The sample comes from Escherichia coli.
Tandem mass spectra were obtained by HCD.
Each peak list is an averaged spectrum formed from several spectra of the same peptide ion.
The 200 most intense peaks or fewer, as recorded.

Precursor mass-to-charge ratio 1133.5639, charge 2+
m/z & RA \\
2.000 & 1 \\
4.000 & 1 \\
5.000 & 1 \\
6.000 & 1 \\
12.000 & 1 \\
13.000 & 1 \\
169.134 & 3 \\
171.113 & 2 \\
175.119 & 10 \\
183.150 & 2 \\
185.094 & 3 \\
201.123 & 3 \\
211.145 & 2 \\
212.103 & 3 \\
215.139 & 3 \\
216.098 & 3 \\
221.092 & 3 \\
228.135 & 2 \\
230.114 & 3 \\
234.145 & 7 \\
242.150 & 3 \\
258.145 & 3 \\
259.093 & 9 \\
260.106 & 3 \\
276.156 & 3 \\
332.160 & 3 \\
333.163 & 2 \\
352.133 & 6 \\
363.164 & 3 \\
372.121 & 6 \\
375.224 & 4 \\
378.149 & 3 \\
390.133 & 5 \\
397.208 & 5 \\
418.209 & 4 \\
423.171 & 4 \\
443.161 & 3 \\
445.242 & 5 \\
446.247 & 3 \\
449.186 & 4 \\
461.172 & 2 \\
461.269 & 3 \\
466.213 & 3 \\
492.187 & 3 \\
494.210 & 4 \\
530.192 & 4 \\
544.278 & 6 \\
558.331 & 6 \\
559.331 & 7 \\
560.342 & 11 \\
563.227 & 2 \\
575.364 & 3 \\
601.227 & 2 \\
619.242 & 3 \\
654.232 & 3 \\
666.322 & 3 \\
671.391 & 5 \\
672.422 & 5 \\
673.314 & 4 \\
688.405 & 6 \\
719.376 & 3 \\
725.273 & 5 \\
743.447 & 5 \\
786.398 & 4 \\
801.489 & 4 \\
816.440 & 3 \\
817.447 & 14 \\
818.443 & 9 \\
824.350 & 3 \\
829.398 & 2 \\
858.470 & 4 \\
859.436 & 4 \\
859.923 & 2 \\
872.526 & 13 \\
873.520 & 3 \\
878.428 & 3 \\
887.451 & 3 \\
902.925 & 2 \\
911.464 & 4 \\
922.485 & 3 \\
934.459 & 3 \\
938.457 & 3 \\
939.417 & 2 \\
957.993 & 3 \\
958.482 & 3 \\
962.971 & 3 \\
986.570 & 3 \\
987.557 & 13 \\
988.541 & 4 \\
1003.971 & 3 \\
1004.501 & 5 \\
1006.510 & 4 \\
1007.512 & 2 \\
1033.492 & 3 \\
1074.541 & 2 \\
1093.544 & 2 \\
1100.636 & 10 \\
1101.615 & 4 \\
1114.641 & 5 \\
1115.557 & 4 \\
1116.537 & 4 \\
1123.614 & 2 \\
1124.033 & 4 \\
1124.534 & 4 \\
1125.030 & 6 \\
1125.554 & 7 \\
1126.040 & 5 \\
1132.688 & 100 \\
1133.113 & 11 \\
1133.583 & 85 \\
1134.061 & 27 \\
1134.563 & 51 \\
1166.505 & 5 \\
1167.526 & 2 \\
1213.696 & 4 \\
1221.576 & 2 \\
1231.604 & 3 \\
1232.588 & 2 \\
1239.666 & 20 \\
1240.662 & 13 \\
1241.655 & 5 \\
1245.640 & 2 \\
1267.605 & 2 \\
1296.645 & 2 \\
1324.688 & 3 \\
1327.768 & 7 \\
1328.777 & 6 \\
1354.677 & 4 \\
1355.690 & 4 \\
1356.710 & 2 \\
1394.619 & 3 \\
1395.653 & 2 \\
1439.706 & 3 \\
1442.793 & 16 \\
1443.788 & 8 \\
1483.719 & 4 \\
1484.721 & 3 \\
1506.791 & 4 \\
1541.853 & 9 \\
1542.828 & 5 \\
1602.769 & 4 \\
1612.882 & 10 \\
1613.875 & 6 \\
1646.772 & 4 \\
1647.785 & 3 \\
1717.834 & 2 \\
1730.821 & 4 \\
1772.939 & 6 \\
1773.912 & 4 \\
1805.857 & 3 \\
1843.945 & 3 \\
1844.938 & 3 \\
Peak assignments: 276.16: y2, 375.22: y3, 560.34: y5, 688.41: y6, 801.49: y7, 872.53: y8, 987.56: y9, 1100.64: y10, 1213.70: y11, 1327.77: y12, 1442.79: y13, 1541.85: y14, 1612.88: y15, 1772.94: y16, 1843.95: y17, 922.49: y17^2+, 957.99: y18^2+, 221.09: b2, 352.13: b3, 423.17: b4, 494.21: b5, 654.23: b6, 725.27: b7, 824.35: b8, 1166.51: b11, 1394.62: b13, 258.15: y2-H2O, 671.39: y6-NH3, 466.21: a5, 1133.58: prec^2+, 260.11: int. GMA, 873.52: y8 M+1, 958.48: y18^2+ M+1, 1167.53: b11 M+1, 1328.78: y12 M+1, 1443.79: y13 M+1, 1613.88: y15 M+1, 1844.94: y17 M+1
Call: YGMAAC[+57.0215]AVDNLIN[+0.9840]ALQGKVEK
Confidence: near certain
Runners-up: -
Calculated mass: 2265.1133 Da
Explained intensity: 32%
Backbone bonds with an ion: 17 of 20
Stretches of unproven order: Y1-G2, G17-K18, E20-K21